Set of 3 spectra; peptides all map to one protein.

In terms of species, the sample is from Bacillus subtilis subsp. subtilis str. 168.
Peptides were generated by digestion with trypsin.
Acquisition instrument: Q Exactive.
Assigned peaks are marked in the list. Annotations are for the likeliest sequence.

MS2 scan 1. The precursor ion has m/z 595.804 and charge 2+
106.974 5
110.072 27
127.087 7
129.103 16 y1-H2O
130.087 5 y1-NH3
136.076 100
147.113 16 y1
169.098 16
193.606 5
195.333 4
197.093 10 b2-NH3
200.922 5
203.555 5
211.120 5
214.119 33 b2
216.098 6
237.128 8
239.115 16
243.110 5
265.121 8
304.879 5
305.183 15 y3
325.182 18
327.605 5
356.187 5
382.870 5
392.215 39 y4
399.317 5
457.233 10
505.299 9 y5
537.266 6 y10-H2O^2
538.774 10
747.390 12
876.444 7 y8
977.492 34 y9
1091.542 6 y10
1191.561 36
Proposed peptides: {"VNTENQISSAK": 0.99}

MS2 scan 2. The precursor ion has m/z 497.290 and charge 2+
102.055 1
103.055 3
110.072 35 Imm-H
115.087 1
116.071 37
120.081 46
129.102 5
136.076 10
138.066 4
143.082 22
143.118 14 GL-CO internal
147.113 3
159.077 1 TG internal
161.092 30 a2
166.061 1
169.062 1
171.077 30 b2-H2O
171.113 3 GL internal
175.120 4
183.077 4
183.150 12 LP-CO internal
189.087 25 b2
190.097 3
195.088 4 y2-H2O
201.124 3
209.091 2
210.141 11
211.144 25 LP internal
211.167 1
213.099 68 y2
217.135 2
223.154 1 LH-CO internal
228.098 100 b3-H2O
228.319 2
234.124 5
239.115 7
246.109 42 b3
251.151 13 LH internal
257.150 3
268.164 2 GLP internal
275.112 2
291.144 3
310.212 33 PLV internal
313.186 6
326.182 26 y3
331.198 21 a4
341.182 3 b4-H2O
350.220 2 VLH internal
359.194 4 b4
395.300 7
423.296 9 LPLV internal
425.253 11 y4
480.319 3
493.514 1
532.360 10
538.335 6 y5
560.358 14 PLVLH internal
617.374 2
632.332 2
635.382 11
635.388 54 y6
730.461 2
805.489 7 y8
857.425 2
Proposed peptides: {"STGLPLVLHG": 0.99}

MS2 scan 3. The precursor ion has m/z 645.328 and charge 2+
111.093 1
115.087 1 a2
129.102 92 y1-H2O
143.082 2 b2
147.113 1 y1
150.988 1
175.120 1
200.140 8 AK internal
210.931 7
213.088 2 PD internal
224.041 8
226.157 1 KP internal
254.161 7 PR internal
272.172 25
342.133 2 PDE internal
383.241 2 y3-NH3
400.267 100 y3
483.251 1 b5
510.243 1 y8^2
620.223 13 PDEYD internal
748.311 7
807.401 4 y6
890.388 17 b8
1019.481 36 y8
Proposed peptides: {"AAKPDEYDPRK": 0.99}

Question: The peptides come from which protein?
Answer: Probable fructose-bisphosphate aldolase (fbaA, P13243).

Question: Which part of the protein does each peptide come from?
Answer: STGLPLVLHG (201-210), VNTENQISSAK (232-242), AAKPDEYDPRK (249-259).

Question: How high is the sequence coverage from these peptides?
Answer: 32 of 285 residues covered (11%).